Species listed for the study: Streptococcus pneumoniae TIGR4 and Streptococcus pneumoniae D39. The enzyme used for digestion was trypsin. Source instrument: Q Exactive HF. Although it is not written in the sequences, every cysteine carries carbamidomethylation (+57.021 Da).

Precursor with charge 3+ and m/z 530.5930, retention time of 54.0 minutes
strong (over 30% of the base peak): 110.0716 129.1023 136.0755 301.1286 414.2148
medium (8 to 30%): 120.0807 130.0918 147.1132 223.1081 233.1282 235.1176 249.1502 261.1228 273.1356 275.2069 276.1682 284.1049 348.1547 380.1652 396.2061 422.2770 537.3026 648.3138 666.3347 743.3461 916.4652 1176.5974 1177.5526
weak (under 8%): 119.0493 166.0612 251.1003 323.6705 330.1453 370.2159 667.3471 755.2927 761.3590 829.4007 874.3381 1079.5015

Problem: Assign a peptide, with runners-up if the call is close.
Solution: LYHPYSYEDFKK (prob. 99%)

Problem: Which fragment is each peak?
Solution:
- y1, 147.1132
- y2, 275.2069
- y3, 422.2770
- y4, 537.3026
- y5, 666.3347
- y6, 829.4007
- y8, 1079.5015
- b3, 414.2148
- b6, 761.3590
- y1-H2O, 129.1023
- y10-H2O²⁺, 648.3138
- b3-H2O, 396.2061
- b6-H2O, 743.3461
- YS-CO internal, 223.1081
- PY-CO internal, 233.1282
- HP internal, 235.1176
- YS internal, 251.1003
- PY internal, 261.1228
- YH-CO internal, 273.1356
- FK internal, 276.1682
- YH internal, 301.1286
- PYS-H2O internal, 330.1453
- PYS internal, 348.1547
- immonium H, 110.0716
- immonium F, 120.0807
- immonium Y, 136.0755

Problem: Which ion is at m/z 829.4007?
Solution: m/z 829.4007 represents y6, namely the last 6 residues (YEDFKK), charge 1+.